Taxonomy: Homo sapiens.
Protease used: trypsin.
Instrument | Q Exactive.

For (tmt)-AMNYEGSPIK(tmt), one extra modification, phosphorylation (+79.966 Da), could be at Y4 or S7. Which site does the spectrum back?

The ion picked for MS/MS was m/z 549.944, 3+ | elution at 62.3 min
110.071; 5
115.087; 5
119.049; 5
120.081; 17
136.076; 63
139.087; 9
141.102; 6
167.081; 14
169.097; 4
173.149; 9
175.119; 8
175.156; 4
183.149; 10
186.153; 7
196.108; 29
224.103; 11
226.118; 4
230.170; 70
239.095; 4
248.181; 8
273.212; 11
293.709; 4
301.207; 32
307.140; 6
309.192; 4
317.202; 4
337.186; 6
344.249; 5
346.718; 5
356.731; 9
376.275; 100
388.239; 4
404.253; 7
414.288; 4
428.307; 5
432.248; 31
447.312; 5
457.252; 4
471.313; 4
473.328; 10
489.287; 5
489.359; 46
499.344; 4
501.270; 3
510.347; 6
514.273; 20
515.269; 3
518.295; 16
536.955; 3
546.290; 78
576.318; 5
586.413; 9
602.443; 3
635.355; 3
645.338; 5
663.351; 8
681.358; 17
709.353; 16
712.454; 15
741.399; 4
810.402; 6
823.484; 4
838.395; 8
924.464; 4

The modification is assigned to S7: (tmt)-AMNYEGS(ph)PIK(tmt). S7 fits b4 at 709.353 and b5 at 838.395; the alternative, Y4, fails to.

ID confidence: near certain, 99%
Assignments:
  376.275 y1
  489.359 y2
  586.413 y3
  293.709 y3²⁺
  301.207 b1
  432.248 b2
  546.290 b3
  709.353 b4
  838.395 b5
  712.454 y5-H3PO4
  356.731 y5-H3PO4²⁺
  273.212 a1
  404.253 a2
  518.295 a3
  681.358 a4
  810.402 a5
  136.076 imm. Y
  230.170 whole tag